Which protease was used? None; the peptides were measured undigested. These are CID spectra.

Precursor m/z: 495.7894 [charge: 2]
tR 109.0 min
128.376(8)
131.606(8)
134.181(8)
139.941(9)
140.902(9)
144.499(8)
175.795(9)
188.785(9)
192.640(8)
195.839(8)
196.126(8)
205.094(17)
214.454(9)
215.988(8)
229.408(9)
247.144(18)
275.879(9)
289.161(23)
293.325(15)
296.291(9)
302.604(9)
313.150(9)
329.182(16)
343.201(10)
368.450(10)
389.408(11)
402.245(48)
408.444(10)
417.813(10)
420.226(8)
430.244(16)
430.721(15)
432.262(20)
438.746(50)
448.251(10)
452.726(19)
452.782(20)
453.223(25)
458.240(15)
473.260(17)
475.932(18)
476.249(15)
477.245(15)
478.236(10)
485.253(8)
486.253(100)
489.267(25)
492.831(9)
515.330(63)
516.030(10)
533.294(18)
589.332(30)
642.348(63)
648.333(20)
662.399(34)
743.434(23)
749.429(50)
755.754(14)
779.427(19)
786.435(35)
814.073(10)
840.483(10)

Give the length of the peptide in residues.
Length: 9 residues.

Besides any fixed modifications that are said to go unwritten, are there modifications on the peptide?
No, nothing to report.

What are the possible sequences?
AGISFIINR
Confidence: 90%

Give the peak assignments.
{"y_2": 289.161, "b_4": 329.182, "y_3": 402.245, "b_5-H2O": 458.240, "b_5": 476.249, "y_4": 515.330, "b_6": 589.332, "y_5": 662.399, "y_6": 749.429}